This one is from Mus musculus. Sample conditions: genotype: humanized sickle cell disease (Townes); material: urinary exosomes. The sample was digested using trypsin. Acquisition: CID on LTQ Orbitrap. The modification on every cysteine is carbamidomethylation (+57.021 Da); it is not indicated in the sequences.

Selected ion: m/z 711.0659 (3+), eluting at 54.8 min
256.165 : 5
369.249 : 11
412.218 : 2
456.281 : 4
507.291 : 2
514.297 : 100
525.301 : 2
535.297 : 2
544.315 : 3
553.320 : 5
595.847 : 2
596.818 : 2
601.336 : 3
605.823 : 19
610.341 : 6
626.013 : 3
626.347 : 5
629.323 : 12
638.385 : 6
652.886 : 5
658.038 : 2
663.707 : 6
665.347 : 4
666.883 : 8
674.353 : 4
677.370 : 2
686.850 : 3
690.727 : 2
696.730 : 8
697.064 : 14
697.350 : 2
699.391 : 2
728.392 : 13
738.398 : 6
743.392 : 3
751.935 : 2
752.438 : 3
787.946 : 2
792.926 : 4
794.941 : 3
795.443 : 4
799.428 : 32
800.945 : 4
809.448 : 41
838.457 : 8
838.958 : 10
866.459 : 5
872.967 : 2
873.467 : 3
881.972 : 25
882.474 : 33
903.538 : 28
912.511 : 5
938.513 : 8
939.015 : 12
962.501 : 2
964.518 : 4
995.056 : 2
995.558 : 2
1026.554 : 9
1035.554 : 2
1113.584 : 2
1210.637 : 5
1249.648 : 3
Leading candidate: [Carbamyl]-VLLSSLKHPSNIAVDPIER
Estimated confidence: 80%
Observed mass: 2130.176 Da
Peaks accounted for:
256.165 : 5 = b2
369.249 : 11 = b3
412.218 : 2 = int. PSNI
456.281 : 4 = b4
507.291 : 2 = none
514.297 : 100 = y4
525.301 : 2 = b5-H2O
535.297 : 2 = none
544.315 : 3 = b10-H2O^2
553.320 : 5 = b10^2
595.847 : 2 = none
596.818 : 2 = y11-H2O^2
601.336 : 3 = b11-H2O^2
605.823 : 19 = y11^2
610.341 : 6 = b11^2
626.013 : 3 = y17^3
626.347 : 5 = y17^3 isotope
629.323 : 12 = y5
638.385 : 6 = b6-H2O
652.886 : 5 = none
658.038 : 2 = none
663.707 : 6 = y18^3
665.347 : 4 = y12-H2O^2
666.883 : 8 = b12^2
674.353 : 4 = y12^2
677.370 : 2 = none
686.850 : 3 = none
690.727 : 2 = none
696.730 : 8 = none
697.064 : 14 = none
697.350 : 2 = none
699.391 : 2 = none
728.392 : 13 = y6
738.398 : 6 = y13^2
743.392 : 3 = none
751.935 : 2 = b14^2
752.438 : 3 = b14^2 isotope
787.946 : 2 = none
792.926 : 4 = none
794.941 : 3 = y14^2
795.443 : 4 = y14^2 isotope
799.428 : 32 = y7
800.945 : 4 = none
809.448 : 41 = b15^2
838.457 : 8 = y15^2
838.958 : 10 = y15^2 isotope
866.459 : 5 = none
872.967 : 2 = y16-H2O^2
873.467 : 3 = y16-NH3^2
881.972 : 25 = y16^2
882.474 : 33 = y16^2 isotope
903.538 : 28 = b8-H2O
912.511 : 5 = y8
938.513 : 8 = y17^2
939.015 : 12 = y17^2 isotope
962.501 : 2 = none
964.518 : 4 = none
995.056 : 2 = y18^2
995.558 : 2 = y18^2 isotope
1026.554 : 9 = y9
1035.554 : 2 = none
1113.584 : 2 = y10
1210.637 : 5 = y11
1249.648 : 3 = none